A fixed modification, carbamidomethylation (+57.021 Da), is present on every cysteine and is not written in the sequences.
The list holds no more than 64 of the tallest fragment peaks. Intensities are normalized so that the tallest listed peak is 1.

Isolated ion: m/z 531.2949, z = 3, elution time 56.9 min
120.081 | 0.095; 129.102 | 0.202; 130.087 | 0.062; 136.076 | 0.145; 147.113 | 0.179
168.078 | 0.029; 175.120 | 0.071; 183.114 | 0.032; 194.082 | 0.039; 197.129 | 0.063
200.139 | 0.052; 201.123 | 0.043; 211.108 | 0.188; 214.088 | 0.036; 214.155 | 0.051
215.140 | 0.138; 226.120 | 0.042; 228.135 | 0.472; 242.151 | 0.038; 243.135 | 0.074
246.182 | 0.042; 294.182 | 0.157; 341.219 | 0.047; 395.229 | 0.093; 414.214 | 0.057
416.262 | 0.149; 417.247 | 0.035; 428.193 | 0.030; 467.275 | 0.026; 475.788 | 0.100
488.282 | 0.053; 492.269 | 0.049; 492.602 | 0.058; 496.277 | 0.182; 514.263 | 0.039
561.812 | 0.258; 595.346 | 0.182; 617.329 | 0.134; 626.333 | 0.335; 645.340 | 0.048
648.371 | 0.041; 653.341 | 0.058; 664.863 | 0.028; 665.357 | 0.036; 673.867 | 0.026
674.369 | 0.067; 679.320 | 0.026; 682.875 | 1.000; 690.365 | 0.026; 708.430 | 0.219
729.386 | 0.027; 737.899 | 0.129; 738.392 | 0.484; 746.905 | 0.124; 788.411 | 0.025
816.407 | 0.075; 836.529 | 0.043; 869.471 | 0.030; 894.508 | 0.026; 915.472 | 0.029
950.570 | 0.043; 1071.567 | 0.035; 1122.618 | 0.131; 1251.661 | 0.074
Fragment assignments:
mz,ion
120.081,imm. F
129.102,y1-H2O
130.087,y1-NH3
147.113,y1
183.114,int. VT-H2O
200.139,a2
201.123,int. VT
211.108,b2-NH3
214.155,int. QL-CO
215.140,int. LE-CO
228.135,b2
242.151,int. QL
243.135,int. LE
294.182,y2
341.219,b3
395.229,y3
467.275,y8-NH3²⁺
475.788,y8²⁺
496.277,y4
561.812,y10²⁺
595.346,y5
617.329,y11-H2O²⁺
626.333,y11²⁺
673.867,y12-H2O²⁺
674.369,y12-NH3²⁺
682.875,y12²⁺
708.430,y6
737.899,y13-H2O²⁺
738.392,y13-NH3²⁺
746.905,y13²⁺
836.529,y7
950.570,y8
1122.618,y10
1251.661,y11
Call: VQLEGDNKLVTTFK
Probability: 99%
Molecular formula: C71H118N18O23; Theoretical neutral mass: 1590.8617 Da; Precursor mass error: +0.7 ppm; Matched intensity: 79%; Observed mass: 1590.863 Da; Residues whose order the peaks leave open: G5-D6

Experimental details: The sample material stems from Homo sapiens. Recorded for this sample: clinical group: histologically normal; time: fetal; material: liver; extract: basic reversed-phase peptide fractionation; method: basic reversed-phase fractionation, LTQ Orbitrap Elite; fraction: 13. The experiment used HCD for fragmentation.